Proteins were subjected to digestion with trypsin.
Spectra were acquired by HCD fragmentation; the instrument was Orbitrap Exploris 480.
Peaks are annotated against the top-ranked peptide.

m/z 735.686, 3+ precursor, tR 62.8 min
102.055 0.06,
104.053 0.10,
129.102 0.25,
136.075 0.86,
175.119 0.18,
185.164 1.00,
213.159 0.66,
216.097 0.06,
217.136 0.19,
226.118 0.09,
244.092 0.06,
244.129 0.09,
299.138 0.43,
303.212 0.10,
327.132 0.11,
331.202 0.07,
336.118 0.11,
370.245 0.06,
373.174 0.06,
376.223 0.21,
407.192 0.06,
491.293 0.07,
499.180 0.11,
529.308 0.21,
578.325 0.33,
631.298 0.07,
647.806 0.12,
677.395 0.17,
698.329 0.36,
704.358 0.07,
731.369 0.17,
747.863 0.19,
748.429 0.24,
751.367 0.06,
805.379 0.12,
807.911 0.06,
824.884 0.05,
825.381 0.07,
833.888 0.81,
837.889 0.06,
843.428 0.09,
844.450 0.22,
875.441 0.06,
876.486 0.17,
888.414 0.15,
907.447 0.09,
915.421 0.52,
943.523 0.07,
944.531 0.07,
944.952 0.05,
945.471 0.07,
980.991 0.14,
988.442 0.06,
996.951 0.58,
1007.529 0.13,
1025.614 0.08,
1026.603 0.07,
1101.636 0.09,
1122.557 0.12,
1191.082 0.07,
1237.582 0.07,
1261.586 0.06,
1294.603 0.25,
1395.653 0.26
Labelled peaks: [(175.119, "y1 +R"), (303.212, "y2 +K"), (491.293, "y4 +ST"), (578.325, "y5 +S"), (677.395, "y6 +V"), (748.429, "y7 +A"), (876.486, "y8 +Q"), (1007.529, "y9 +M"), (1122.557, "y10 +D"), (1237.582, "y11 +D"), (1294.603, "y12 +G"), (647.806, "y12++"), (1395.653, "y13 +T"), (698.329, "y13++"), (747.863, "y14++ +V"), (805.379, "y15++ +D"), (833.888, "y16++ +G"), (915.421, "y17++ +Y"), (996.951, "y18++ +Y"), (213.159, "b2 +LV"), (376.223, "b3 +Y"), (824.884, "y16-H2O++"), (825.381, "y16-NH3++"), (988.442, "y18-NH3++"), (185.164, "a2"), (299.138, "int. YY-CO"), (327.132, "int. YY"), (336.118, "int. YGD"), (373.174, "int. GDVT"), (499.180, "int. YYGD"), (104.053, "imm(M)"), (136.075, "imm(Y)")]
Assignment: LVYYGDVTGDDMQAVSSTKR, probability 0.99
PTMs: none
Share of listed intensity explained: 74%
Backbone bonds with an ion: 17 of 19
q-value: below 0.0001
Residues the ladder does not order: L1-V2, S17-T18
Looks chimeric with: DKFQAINEANEVLSDPEKR/3 at m/z 735.04, with b2 244.129, y4 529.308, y6 731.369, y7 844.450, y8 943.523